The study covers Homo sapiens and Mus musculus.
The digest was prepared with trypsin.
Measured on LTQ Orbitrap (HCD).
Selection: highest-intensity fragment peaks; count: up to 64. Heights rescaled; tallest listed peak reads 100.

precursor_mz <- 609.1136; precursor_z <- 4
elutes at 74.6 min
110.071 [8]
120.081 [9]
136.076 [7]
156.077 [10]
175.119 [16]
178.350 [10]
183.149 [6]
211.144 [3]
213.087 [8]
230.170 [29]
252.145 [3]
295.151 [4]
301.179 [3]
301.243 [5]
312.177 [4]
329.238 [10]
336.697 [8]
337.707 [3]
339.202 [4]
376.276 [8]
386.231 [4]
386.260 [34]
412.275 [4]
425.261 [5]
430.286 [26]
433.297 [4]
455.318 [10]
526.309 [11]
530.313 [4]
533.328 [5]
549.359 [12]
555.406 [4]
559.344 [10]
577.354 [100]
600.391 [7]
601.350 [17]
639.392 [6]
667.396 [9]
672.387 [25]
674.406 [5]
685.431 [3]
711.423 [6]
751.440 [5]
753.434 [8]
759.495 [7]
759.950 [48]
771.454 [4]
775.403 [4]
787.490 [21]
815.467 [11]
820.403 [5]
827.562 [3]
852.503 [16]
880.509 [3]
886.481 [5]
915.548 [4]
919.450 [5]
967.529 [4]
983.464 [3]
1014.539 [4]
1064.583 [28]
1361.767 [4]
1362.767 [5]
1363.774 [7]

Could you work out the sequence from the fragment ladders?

Precursor (4+) at m/z 609.1136: neutral mass 2432.425 Da.

The y series is read from the C-terminus and starts from water plus a proton (19.018):
y1 175.119: +156.101 = R
y2 312.177: +137.058 = H
y3 425.261: +113.084 = L/I
y4 526.309: +101.048 = T
y5 639.392: +113.083 = L/I
y6 753.434: +114.042 = N
y7 852.503: +99.069 = V
y8 967.529: +115.026 = D
y9 1064.583: +97.054 = P
Between the last y ion and the whole peptide (MH+): 1368.85 = residues not identified by this step

For the b series, read from the N-terminus and start from a proton (1.007):
b1 329.238: +328.231 = V with the terminal +229.16
b2 430.286: +101.048 = T
b3 577.354: +147.068 = F
b4 674.406: +97.052 = P
b5 787.490: +113.084 = L/I
b6 915.548: +128.058 = Q

b 915.548 plus y 1064.583 differs from the neutral mass plus two protons by 454.31 = a gap (could be K(+229.16) + P, in either order)

Reading, N- to C-terminus: [TMT6plex]-VTFPLQ(454.31 Da)PDVNLTLHR (unresolved stretches are given as masses). Each L may be isoleucine.

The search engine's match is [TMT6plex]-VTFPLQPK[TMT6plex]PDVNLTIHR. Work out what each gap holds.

- PK[TMT6plex]: calculated 454.311, observed 454.31
Calculated mass 2432.431 Da; observed 2432.425 Da.

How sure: 99%
Annotation:
m/z 175.12: y1
m/z 312.18: y2
m/z 425.26: y3
m/z 526.31: y4
m/z 639.39: y5
m/z 753.43: y6
m/z 852.50: y7
m/z 967.53: y8
m/z 1064.58: y9
m/z 711.42: y10++
m/z 759.95: y11++
m/z 329.24: b1
m/z 430.29: b2
m/z 577.35: b3
m/z 674.41: b4
m/z 787.49: b5
m/z 915.55: b6
m/z 685.43: b8++
m/z 295.15: y2-NH3
m/z 751.44: y11-NH3++
m/z 815.47: y12-NH3++
m/z 412.28: b2-H2O
m/z 559.34: b3-H2O
m/z 301.24: a1
m/z 549.36: a3
m/z 759.50: a5
m/z 183.15: internal PL-CO
m/z 211.14: internal PL
m/z 213.09: internal PD
m/z 339.20: internal PLQ
m/z 455.32: internal PK[TMT6plex]
m/z 667.40: internal PK[TMT6plex]PD
m/z 880.51: internal PK[TMT6plex]PDVN
m/z 110.07: imm. H
m/z 120.08: imm. F
m/z 230.17: intact tag